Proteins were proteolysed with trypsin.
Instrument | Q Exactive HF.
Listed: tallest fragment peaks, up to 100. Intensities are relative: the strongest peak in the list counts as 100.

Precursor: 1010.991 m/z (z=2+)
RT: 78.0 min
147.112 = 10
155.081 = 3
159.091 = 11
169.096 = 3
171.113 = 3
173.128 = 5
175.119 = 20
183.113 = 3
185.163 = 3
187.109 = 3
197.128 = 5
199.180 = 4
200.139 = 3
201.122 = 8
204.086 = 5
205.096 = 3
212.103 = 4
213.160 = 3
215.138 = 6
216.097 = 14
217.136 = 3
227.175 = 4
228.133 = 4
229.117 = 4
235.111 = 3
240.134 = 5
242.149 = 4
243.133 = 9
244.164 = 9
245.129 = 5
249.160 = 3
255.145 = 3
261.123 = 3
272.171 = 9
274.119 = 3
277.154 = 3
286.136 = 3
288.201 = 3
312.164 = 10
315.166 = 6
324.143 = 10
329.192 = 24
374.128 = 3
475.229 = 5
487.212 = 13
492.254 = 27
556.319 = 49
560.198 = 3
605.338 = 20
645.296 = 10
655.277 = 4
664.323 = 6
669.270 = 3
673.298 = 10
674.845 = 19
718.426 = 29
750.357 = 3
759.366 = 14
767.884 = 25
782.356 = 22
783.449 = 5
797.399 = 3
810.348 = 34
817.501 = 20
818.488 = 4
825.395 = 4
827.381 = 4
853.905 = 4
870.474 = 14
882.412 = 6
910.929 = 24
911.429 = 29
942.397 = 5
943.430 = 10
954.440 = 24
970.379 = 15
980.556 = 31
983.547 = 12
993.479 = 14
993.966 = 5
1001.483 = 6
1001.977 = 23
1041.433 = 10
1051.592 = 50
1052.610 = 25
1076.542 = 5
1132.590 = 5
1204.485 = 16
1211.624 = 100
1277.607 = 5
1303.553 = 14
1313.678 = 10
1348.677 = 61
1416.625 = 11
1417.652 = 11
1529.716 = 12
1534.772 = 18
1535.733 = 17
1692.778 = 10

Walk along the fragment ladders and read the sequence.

Precursor neutral mass is 2019.967 Da (m/z 1010.991, charge state 2+).

The y ions, taken from the C-terminus, build up from water plus a proton (19.018):
y1 175.119: +156.101 = R
y2 272.171: +97.052 = P
y3 329.192: +57.021 = G
y4 492.254: +163.062 = Y
y5 605.338: +113.084 = L/I
y6 718.426: +113.088 = L/I
y7 817.501: +99.075 = V
y8 980.556: +163.055 = Y
y9 1051.592: +71.036 = A
y10 1211.624: +160.032 = C(+57.02)
y11 1348.677: +137.053 = H
y12 1534.772: +186.095 = W
Step from the last y ion to MH+: 486.20 = an open gap

b series, read from the N-terminus, starting from a proton (1.007):
b2 201.122: +200.115 = a gap consistent with L/I + S, or T + V
b? 315.166: +114.044 = possibly N, or G + G
b? 487.212: +172.046 = a gap consistent with D + G
b? 673.298: +186.086 = W
b? 810.348: +137.050 = H
b? 970.379: +160.031 = C(+57.02)
b? 1041.433: +71.054 = A
b? 1204.485: +163.052 = Y
b? 1303.553: +99.068 = V
b? 1416.625: +113.072 = L/I
b? 1529.716: +113.091 = L/I
b? 1692.778: +163.062 = Y
From: last b ion; to: whole peptide (MH+ - H2O); difference: 310.19 = an open gap

The steps fix {200.115}{114.044}{172.046}WHC(+57.02)AYVLLYGPR, where a mass stands for residues that they leave open. Each L may be isoleucine.

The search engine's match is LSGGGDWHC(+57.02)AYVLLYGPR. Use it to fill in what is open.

Gap 200.115 -> LS (200.116)
Gap 114.044 -> GG (114.043)
Gap 172.046 -> GD (172.048)
Peptide mass: 2019.963 Da (calculated).

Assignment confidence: firm
Annotation: internal GP = 155.081; imm. W = 159.091; a2+ = 173.128; y1+ = 175.119; b2-H2O+ = 183.113; internal VL-CO = 185.163; internal LL-CO = 199.180; b2+ = 201.122; internal VL = 213.160; internal LL = 227.175; b3-H2O+ = 240.134; internal LY-CO = 249.160; y2-NH3+ = 255.145; y2+ = 272.171; internal LY = 277.154; y3-NH3+ = 312.164; b4+ = 315.166; internal WH = 324.143; y3+ = 329.192; y4-NH3+ = 475.229; b6+ = 487.212; y4+ = 492.254; y5+ = 605.338; a7+ = 645.296; b7-H2O+ = 655.277; b7+ = 673.298; y11++ = 674.845; y6+ = 718.426; y12-NH3++ = 759.366; y12++ = 767.884; a8+ = 782.356; b8+ = 810.348; y7+ = 817.501; y13++ = 825.395; y14++ = 853.905; y15++ = 882.412; y16++ = 910.929; y16++ isotope = 911.429; y17++ = 954.440; b9+ = 970.379; y8+ = 980.556; precursor-H2O++ = 1001.977; b10+ = 1041.433; y9+ = 1051.592; b11+ = 1204.485; y10+ = 1211.624; b12+ = 1303.553; y11+ = 1348.677; b13+ = 1416.625; b14+ = 1529.716; y12+ = 1534.772; b15+ = 1692.778